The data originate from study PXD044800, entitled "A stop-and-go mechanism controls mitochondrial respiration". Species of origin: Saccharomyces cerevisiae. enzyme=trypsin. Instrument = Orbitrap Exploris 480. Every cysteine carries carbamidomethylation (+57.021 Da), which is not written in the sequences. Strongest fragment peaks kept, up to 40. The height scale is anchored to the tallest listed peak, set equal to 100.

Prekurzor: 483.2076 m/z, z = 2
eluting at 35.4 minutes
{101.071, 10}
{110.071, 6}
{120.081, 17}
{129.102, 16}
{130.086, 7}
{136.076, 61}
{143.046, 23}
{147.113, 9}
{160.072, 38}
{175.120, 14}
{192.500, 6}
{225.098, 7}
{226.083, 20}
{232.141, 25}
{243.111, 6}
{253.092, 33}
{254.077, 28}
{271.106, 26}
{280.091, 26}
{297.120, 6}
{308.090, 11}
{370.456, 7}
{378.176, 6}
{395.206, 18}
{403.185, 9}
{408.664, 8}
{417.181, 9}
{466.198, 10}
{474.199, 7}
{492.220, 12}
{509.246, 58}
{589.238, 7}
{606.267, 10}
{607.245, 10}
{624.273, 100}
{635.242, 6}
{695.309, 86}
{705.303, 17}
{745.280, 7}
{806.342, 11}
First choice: [Formyl]-NQADNYGR
Confidence: 0.90
Also possible: nothing close
Modified residues: formylation on the N-terminus
Formula: C38H56N14O16
Calculated mass: 964.3999 Da
Error: +0.8 ppm
Explained intensity: 70%
Bonds covered: 7 of 7
Protein's organism: Saccharomyces cerevisiae
Residues whose order the peaks leave open: none
Assignments:
{101.071, 10} "imm. Q"
{110.071, 6} "?"
{120.081, 17} "?"
{129.102, 16} "?"
{130.086, 7} "?"
{136.076, 61} "imm. Y"
{143.046, 23} "b1"
{147.113, 9} "?"
{160.072, 38} "?"
{175.120, 14} "y1"
{192.500, 6} "?"
{225.098, 7} "?"
{226.083, 20} "?"
{232.141, 25} "y2"
{243.111, 6} "a2"
{253.092, 33} "b2-H2O"
{254.077, 28} "b2-NH3"
{271.106, 26} "b2"
{280.091, 26} "?"
{297.120, 6} "?"
{308.090, 11} "?"
{370.456, 7} "?"
{378.176, 6} "y3-NH3"
{395.206, 18} "y3"
{403.185, 9} "y7-H2O^2"
{408.664, 8} "?"
{417.181, 9} "?"
{466.198, 10} "?"
{474.199, 7} "parent-H2O^2"
{492.220, 12} "y4-NH3"
{509.246, 58} "y4"
{589.238, 7} "?"
{606.267, 10} "y5-H2O"
{607.245, 10} "y5-NH3"
{624.273, 100} "y5"
{635.242, 6} "?"
{695.309, 86} "y6"
{705.303, 17} "?"
{745.280, 7} "?"
{806.342, 11} "y7-NH3"